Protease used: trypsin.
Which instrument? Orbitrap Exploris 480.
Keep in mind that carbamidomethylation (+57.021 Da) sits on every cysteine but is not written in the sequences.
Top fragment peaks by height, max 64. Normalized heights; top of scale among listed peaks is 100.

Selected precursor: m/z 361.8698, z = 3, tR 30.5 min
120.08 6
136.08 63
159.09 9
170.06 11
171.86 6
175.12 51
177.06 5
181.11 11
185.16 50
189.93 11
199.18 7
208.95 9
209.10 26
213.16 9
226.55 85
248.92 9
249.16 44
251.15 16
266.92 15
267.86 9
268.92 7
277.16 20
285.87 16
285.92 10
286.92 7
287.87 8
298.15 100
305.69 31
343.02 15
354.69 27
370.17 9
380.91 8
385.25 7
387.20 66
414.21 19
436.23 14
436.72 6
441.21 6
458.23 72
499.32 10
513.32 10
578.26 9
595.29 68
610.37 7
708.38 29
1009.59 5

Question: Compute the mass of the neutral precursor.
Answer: 1082.588 Da. Working: subtract the proton mass 1.00728 from the m/z, then multiply by 3.

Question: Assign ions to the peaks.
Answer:
175.12: y1 +R
387.20: y3 +PD
458.23: y4 +A
595.29: y5 +H
298.15: y5^2
708.38: y6 +L
354.69: y6^2
436.23: y7^2 +Y
213.16: b2 +VL
370.17: y3-17
441.21: y4-17
578.26: y5-17
185.16: a2
181.11: int HA-28
209.10: int HA
249.16: int LY-28
251.15: int LH
277.16: int LY
414.21: int YLH
136.08: imm. Y

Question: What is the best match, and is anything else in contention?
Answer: VLYLHAPDR (near certain)

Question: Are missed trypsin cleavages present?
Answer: It has none.

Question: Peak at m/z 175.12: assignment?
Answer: The peak at m/z 175.12 is assigned to y1, which represents the last residue (R), charge 1+.